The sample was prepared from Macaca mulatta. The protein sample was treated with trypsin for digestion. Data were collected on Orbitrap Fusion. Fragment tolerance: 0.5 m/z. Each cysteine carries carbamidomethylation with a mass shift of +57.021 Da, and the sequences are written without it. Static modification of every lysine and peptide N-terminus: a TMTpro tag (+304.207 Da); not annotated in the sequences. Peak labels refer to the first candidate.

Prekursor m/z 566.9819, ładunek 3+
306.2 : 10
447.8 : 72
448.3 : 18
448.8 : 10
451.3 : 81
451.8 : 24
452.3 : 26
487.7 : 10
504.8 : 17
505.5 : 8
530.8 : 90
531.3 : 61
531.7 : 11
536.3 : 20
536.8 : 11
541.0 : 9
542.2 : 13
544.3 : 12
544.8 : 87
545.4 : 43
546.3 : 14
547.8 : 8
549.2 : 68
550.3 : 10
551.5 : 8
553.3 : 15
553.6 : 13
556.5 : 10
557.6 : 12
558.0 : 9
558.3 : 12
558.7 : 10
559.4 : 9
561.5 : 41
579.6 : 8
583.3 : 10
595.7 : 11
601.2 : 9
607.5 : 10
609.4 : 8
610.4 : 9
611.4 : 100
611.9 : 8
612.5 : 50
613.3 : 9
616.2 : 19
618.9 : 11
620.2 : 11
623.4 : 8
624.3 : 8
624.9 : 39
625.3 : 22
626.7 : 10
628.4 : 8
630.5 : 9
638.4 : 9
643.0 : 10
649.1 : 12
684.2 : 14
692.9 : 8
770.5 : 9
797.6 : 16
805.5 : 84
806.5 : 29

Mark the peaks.
y4^2 at 447.8 | y1 at 451.3 | b5^2 at 451.8 | y5^2 at 504.8 | b2 at 531.3 | b6^2 at 544.8 | y2 at 611.4 | b7^2 at 624.9 | y3 at 797.6 | b4 at 805.5 | b4+i at 806.5

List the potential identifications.
* LLCNPWCK, probability 99%

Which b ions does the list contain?
b2, b4, b5, b6 and b7.